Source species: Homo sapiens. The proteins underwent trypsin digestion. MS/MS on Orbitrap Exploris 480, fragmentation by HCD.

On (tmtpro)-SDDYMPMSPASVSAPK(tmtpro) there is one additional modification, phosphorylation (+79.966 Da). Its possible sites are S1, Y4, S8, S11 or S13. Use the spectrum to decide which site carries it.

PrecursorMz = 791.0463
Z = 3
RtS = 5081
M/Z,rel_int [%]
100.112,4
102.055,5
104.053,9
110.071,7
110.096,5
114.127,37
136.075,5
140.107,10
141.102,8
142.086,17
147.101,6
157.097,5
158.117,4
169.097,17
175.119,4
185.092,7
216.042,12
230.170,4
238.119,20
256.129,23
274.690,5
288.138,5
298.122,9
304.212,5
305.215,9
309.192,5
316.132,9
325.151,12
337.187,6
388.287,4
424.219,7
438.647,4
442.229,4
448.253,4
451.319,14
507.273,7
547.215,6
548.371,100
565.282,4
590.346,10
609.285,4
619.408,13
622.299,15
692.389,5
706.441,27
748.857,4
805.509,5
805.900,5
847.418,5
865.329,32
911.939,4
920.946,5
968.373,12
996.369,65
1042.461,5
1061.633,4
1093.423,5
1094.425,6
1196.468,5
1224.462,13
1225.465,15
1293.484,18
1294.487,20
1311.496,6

Modified at Y4: (tmtpro)-SDDY(ph)MPMSPASVSAPK(tmtpro). With the modification on Y4 there is a fit to b2 at 507.273 and b3 at 622.299; with it on S1 there is not. Localization to Y4 is in line with b4 at 865.329, b5 at 996.369 and b7 at 1224.462; localization to S8 is not. Localization to Y4 is in line with b4 at 865.329, b5 at 996.369 and b7 at 1224.462; localization to S11 is not.

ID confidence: secure, 99%
Assignments: immonium M (104.053), immonium Y (136.075), internal PA-CO (141.102), internal SP-CO (157.097), internal PA (169.097), internal SP (185.092), immonium Y(ph) (216.042), internal SPA-H2O (238.119), internal SPA (256.129), y2 2+ (274.690), internal PMS-H2O (298.122), whole tag (305.215), internal PMS (316.132), internal PASVS (442.229), y1 (451.319), b2 (507.273), y2 (548.371), y3 (619.408), b3 (622.299), y4 (706.441), y5 (805.509), b4 (865.329), a5 (968.373), b5 (996.369), b6 (1093.423), b6 isotope (1094.425), a7 (1196.468), b7 (1224.462), b7 isotope (1225.465), b8-H2O (1293.484), b8-H2O isotope (1294.487), b8 (1311.496)